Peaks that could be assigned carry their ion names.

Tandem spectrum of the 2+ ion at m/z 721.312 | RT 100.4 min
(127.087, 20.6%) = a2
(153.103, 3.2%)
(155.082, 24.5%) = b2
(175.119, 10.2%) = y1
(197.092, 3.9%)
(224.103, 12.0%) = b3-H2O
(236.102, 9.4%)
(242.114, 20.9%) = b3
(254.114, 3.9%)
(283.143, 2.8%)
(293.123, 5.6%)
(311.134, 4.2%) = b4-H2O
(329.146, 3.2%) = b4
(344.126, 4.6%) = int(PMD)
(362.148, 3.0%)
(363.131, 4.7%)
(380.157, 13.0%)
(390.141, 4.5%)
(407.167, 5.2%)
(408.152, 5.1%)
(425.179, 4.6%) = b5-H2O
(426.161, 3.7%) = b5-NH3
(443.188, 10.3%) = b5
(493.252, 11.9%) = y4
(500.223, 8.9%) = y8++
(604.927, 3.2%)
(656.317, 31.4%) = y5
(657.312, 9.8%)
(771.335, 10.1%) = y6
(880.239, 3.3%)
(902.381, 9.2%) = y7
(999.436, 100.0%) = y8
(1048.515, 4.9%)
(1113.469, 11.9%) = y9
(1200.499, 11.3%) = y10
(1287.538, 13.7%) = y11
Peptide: GPSSNPMDYGFNR
Reliability: high, 99%
Molecular formula: C61H88N18O21S
Calculated mass: 1440.6092 Da
Explained intensity: 79%
Bonds covered: 9 of 12
Observed mass: 1440.609 Da

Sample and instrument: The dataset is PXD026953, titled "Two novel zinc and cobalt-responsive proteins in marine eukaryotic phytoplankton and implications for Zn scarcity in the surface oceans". Experimental condition: organism: Thalassiosira pseudonana; strain: CCMP1335; material: whole cells; treatment: zinc added (no cobalt); time: log phase; medium: EDTA-buffered trace metal seawater medium. Protein digestion was performed with trypsin. Instrument used: Q Exactive.